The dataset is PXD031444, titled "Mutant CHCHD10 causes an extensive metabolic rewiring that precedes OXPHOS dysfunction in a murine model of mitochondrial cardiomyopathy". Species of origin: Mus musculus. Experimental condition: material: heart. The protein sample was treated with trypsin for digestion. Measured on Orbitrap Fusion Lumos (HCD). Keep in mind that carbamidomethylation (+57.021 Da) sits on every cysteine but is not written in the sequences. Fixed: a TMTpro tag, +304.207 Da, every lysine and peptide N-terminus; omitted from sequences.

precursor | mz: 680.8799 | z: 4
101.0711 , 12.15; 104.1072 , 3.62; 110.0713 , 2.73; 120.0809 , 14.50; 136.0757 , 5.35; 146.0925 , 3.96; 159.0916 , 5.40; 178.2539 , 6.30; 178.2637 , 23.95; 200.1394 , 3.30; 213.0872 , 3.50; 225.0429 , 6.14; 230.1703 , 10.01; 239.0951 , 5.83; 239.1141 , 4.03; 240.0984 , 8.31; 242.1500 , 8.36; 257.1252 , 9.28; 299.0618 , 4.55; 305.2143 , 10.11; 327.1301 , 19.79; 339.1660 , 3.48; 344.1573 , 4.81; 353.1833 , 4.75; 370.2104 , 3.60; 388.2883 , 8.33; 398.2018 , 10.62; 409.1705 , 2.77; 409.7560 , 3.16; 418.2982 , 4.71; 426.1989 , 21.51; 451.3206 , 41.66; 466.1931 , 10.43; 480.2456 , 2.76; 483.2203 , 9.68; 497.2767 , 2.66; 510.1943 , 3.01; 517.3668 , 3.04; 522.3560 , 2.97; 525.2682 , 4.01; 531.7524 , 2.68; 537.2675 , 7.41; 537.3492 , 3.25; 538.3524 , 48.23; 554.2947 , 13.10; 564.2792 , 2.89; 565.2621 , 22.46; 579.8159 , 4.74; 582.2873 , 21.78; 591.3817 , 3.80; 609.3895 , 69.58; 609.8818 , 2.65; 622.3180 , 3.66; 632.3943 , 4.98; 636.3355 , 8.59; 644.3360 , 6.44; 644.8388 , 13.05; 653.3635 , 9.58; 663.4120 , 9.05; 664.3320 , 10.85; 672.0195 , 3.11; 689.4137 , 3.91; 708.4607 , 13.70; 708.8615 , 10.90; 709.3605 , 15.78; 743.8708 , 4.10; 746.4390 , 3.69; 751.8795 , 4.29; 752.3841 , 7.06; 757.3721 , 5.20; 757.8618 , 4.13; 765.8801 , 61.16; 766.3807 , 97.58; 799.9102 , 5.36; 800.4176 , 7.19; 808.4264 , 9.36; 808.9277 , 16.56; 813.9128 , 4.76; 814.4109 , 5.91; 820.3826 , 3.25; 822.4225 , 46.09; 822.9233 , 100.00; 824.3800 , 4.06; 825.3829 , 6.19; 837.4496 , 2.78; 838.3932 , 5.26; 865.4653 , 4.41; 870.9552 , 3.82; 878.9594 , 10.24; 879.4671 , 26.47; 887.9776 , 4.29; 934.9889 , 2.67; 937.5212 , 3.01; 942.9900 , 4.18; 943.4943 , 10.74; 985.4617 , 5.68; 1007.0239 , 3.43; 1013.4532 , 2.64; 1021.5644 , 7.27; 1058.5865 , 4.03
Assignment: LVDNFQHEENLLQQVASK (near certain)
Modifications: only the fixed ones
Mass error: +4.2 ppm
Intensity explained: 46%
Species: Mus musculus
Neutral mass: 2719.490 Da
Residues whose order the peaks leave open: F5-Q6
Matched peaks: 101.0711 (imm Q), 110.0713 (imm H), 120.0809 (imm F), 305.2143 (cleaved tag), 370.2104 (LQQ internal), 409.7560 (y5-18^2+), 418.2982 (b1), 451.3206 (y1), 510.1943 (HEEN internal), 517.3668 (b2), 538.3524 (y2), 579.8159 (b7^2+), 591.3817 (y3-18), 609.3895 (y3), 632.3943 (b3), 644.3360 (b8^2+), 708.4607 (y4), 708.8615 (b9^2+), 709.3605 (b9^2+ isotope), 746.4390 (b4), 757.3721 (b10-17^2+), 765.8801 (b10^2+), 766.3807 (b10^2+ isotope), 813.9128 (b11-17^2+), 814.4109 (b11-17^2+ isotope), 822.4225 (b11^2+), 878.9594 (b12^2+), 942.9900 (b13^2+), 1007.0239 (b14^2+), 1021.5644 (b6)